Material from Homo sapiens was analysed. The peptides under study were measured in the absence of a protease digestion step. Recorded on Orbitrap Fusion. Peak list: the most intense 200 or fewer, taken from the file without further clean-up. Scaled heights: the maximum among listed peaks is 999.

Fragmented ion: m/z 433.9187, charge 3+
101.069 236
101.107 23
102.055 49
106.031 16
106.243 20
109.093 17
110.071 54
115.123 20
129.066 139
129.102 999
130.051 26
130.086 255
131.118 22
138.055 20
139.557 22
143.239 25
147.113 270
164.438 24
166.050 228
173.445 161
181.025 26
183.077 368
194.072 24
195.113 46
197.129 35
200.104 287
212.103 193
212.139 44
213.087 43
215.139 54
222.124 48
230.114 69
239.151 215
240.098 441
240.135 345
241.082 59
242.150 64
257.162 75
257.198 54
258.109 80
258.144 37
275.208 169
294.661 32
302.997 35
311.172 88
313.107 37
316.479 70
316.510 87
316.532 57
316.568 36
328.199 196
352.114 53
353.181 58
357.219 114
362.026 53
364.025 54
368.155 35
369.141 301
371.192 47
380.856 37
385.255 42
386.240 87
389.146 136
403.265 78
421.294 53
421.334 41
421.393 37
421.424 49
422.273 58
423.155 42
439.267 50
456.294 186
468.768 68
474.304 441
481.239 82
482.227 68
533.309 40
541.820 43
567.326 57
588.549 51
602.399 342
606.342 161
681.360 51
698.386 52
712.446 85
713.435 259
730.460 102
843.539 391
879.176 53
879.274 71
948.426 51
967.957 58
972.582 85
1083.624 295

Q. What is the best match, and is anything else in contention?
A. AQQELQKAQKK
Confidence: 0.99
Next best: none in contention

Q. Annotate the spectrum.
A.
  101.107 immonium K
  102.055 immonium E
  129.102 y1-H2O
  130.086 y1-NH3
  147.113 y1
  183.077 b2-NH3
  200.104 b2
  257.198 y2-H2O
  275.208 y2
  328.199 internal QKA
  353.181 internal QEL-H2O
  357.219 y6-NH3^2+
  371.192 internal QEL
  385.255 y3-H2O
  386.240 y3-NH3
  403.265 y3
  422.273 y7^2+
  456.294 y4-H2O
  474.304 y4
  541.820 y9-H2O^2+
  602.399 y5
  606.342 y10-NH3^2+
  713.435 y6-NH3
  730.460 y6
  843.539 y7
  972.582 y8
  1083.624 y9-NH3

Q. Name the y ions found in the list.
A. y1, y2, y3, y4, y5, y6, y7 and y8.

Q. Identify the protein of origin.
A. Histone lysine demethylase PHF8 (PHF8, Q9UPP1), residues 917 to 927.

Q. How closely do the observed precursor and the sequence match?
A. Compared with the calculated m/z (433.9175), the error amounts to +2.8 ppm.